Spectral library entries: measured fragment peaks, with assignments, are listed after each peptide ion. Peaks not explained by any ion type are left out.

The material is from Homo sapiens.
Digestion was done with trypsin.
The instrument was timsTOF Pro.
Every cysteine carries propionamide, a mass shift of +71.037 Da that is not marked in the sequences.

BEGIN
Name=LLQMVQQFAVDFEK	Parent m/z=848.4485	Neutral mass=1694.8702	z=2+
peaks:
'355.233': 91 [b3]
'486.277': 48 [b4]
'585.340': 35 [b5]
'637.322': 50 [y5]
'708.358': 42 [y6]
'726.854': 29 [y12-NH3^2]
'735.362': 28 [y12^2]
'855.424': 82 [y7]
'983.479': 63 [y8]
'1111.543': 100 [y9]
'1210.607': 65 [y10]
END
Certainty: 0.99

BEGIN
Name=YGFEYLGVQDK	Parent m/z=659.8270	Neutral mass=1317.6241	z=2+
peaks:
'262.141': 8 [y2]
'334.139': 19 [int(GFE)]
'368.160': 12 [b3]
'372.190': 20 [y3-H2O]
'373.172': 18 [y3-NH3]
'390.202': 22 [y3]
'440.183': 9 [int(FEY)]
'469.211': 11 [a4]
'479.194': 11 [b4-H2O]
'489.271': 17 [y4]
'497.203': 32 [b4]
'546.289': 100 [y5]
'822.435': 92 [y7]
'933.470': 20 [y8-H2O]
'951.477': 71 [y8]
'1155.567': 51 [y10]
END
Certainty: 0.99